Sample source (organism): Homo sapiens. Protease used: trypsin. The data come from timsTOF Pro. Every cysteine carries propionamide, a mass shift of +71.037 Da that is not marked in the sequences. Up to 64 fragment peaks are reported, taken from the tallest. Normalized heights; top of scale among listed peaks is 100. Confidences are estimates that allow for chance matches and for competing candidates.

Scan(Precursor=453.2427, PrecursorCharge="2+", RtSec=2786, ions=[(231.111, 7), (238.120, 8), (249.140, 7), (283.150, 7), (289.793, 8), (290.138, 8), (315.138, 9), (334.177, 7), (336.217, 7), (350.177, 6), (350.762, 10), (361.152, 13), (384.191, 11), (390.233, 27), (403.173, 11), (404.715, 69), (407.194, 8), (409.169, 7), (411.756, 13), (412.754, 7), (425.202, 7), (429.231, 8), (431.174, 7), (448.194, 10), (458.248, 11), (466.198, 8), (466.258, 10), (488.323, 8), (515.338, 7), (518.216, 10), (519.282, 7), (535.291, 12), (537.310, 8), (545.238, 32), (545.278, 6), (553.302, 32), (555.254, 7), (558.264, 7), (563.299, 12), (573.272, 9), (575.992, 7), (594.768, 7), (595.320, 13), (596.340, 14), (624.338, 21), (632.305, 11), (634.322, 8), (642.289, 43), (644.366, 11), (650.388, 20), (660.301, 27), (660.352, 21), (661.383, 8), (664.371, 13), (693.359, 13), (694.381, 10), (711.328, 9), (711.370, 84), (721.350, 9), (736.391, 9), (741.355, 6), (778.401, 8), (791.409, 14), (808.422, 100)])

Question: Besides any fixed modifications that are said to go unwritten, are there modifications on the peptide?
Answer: No modifications to list.

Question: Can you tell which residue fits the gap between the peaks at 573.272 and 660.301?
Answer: The residue matching the gap of 87.029 is serine (S), residue mass 87.032.

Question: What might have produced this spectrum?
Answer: PPSAYGSVK (prob. 99%)

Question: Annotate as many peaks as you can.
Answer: 390.23 [y4], 404.72 [y8(2+)], 407.19 [int(YGSV)], 535.29 [y5-H2O], 545.28 [a6], 553.30 [y5], 555.25 [b6-H2O], 573.27 [b6], 624.34 [y6], 632.31 [a7], 642.29 [b7-H2O], 660.30 [b7], 693.36 [y7-H2O], 711.37 [y7], 741.36 [b8-H2O], 808.42 [y8]

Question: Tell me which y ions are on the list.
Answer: y4, y5, y6, y7 and y8.

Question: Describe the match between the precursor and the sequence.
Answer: The expected m/z is 453.2400, making the error +6.0 ppm.

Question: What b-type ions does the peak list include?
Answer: b6 and b7.